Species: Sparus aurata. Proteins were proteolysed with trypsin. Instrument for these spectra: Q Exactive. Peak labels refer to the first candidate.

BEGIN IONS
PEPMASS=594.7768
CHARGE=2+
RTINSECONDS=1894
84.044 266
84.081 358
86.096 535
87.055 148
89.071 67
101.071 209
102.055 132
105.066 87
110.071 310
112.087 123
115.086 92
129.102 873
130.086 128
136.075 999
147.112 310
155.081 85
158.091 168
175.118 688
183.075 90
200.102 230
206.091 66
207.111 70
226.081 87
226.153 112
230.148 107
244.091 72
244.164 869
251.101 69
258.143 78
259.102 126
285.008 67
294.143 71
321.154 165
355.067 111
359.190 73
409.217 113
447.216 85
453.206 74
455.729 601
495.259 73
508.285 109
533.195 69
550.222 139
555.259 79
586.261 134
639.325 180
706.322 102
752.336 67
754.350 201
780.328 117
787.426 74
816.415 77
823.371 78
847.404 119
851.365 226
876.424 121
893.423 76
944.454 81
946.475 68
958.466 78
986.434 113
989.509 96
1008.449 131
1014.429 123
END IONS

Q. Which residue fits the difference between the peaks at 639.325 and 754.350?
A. The gap equals 115.025 and corresponds to aspartate (D), which has a residue mass of 115.027.

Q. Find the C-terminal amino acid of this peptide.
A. Arginine, written R.

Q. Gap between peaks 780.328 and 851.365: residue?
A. Observed difference: 71.037. Matching residue: alanine (A). Residue mass: 71.037.

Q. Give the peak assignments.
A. 175.118 = y1; 409.217 = y3; 508.285 = y4; 639.325 = y5; 754.350 = y6; 455.729 = y7^2; 550.222 = b4; 780.328 = b6; 851.365 = b7; 1014.429 = b8; 158.091 = y1-NH3; 321.154 = y2-NH3; 893.423 = y7-NH3; 447.216 = y7-NH3^2; 1008.449 = y8-NH3; 533.195 = b4-NH3; 251.101 = a2; 752.336 = a6; 823.371 = a7; 986.434 = a8; 586.261 = p-NH3^2; 112.087 = imm. R-NH3; 136.075 = imm. Y

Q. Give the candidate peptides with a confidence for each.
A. YDRDMVAYR
Reliability: 99%

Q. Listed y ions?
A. y1, y3, y4, y5, y6 and y7.

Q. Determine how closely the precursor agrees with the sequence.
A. The error is -0.2 ppm relative to the theoretical m/z of 594.7769.